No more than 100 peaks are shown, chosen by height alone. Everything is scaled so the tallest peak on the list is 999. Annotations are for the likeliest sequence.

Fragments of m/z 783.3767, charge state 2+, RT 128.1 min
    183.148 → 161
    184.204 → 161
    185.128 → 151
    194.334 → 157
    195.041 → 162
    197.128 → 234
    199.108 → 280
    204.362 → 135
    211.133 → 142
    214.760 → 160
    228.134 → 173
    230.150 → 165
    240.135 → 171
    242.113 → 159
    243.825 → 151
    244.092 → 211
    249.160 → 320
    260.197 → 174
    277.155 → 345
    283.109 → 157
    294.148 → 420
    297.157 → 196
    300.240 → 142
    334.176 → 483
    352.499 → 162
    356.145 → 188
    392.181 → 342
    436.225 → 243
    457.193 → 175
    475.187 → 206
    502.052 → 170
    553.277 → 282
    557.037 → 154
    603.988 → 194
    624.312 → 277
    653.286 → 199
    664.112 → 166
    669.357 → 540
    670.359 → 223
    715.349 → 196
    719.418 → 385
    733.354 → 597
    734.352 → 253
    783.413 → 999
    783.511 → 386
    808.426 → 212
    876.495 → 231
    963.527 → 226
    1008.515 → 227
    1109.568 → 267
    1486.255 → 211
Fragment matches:
| m/z | ion |
|---|---|
| 553.277 | y4 |
| 624.312 | y5 +A |
| 1008.515 | y9 |
| 1109.568 | y10 +T |
| 199.108 | b2 +TP |
| 457.193 | b4 +EE |
First choice: TPEETAELAAGFW[+15.9949]K
Match confidence: about even
Runners-up: none in contention
Observed mass: 1564.739 Da

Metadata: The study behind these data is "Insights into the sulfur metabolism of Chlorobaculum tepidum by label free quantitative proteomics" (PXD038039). Species of origin: Chlorobaculum tepidum TLS. The sample: material: whole cell lysate; time: 40 hours post incubation. Cleavage enzyme: trypsin. Fragmentation method: HCD.